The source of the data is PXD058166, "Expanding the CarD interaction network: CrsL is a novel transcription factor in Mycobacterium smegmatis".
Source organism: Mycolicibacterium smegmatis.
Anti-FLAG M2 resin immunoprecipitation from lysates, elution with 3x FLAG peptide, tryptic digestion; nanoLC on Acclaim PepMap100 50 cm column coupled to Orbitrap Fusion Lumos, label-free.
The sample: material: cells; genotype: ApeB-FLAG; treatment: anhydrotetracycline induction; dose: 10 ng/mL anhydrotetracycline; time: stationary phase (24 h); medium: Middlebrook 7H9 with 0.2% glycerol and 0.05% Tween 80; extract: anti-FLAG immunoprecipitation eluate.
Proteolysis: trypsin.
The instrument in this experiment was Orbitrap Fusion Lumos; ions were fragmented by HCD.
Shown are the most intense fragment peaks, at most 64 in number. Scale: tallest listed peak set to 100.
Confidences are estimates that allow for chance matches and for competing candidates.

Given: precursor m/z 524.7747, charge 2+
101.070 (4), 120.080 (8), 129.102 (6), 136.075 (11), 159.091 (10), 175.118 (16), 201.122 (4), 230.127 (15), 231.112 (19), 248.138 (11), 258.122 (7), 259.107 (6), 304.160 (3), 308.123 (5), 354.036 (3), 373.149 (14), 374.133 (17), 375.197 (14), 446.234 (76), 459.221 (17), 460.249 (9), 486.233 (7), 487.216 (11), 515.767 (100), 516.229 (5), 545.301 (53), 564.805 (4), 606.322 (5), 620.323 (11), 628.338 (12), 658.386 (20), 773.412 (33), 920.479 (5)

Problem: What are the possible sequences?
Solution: QFDLVAAER
Probability correct: 99%
Other possibilities: none found

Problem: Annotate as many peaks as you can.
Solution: 175.118 y1, 304.160 y2, 375.197 y3, 446.234 y4, 545.301 y5, 658.386 y6, 773.412 y7, 920.479 y8, 258.122 b2-H2O, 259.107 b2-NH3, 373.149 b3-H2O, 374.133 b3-NH3, 486.233 b4-H2O, 487.216 b4-NH3, 101.070 a1, 248.138 a2, 515.767 precursor-H2O²⁺, 120.080 immonium F